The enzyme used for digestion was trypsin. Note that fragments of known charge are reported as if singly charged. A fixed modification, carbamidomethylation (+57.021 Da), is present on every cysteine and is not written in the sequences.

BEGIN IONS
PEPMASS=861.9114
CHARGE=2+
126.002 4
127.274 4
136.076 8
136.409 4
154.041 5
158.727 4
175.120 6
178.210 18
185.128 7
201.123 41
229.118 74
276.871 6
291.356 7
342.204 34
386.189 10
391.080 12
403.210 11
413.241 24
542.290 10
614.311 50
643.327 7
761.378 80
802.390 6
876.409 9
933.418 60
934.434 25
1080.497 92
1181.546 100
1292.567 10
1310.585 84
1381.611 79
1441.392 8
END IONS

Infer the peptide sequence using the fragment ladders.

The precursor at m/z 861.9114, charge 2+, has a neutral mass of 1721.808 Da.

With water plus a proton (19.018) as the starting point, the y ladder from the C-terminus reads:
y1 175.120: +156.102 = R
y3 403.210: +228.090 = possibly M + P, or N + N (order not shown)
y5 614.311: +211.101 = possibly N + P (order not shown)
y6 761.378: +147.067 = F
y7 876.409: +115.031 = D
y8 933.418: +57.009 = G
y9 1080.497: +147.079 = F
y10 1181.546: +101.049 = T
y11 1310.585: +129.039 = E
y12 1381.611: +71.026 = A
From the final y ion to the whole peptide (MH+): 341.20 = residues not identified by this step

Here is the b series, read from the N-terminus and starting from a proton (1.007):
b2 229.118: +228.111 = possibly D + L/I, or E + V, or M + P (order not shown)
b3 342.204: +113.086 = L/I
b4 413.241: +71.037 = A
b5 542.290: +129.049 = E
b6 643.327: +101.037 = T

These steps get as far as <228.111>LAETFGDF<211.101><228.090>R, leaving the gaps open. Each L may be isoleucine.

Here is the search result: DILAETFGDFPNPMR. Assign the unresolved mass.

228.111 = DI (calculated 228.111)
211.101 = PN (calculated 211.096)
228.090 = PM (calculated 228.093)
Total: 1721.808 Da calculated, 1721.808 Da from the precursor.

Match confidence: 0.99
Peak labels:
y1: 175.120
y3: 403.210
y5: 614.311
y6: 761.378
y7: 876.409
y8: 933.418
y9: 1080.497
y10: 1181.546
y11: 1310.585
y12: 1381.611
b2: 229.118
b3: 342.204
b4: 413.241
b5: 542.290
b6: 643.327
y3-NH3: 386.189
y11-H2O: 1292.567
a2: 201.123
LA internal: 185.128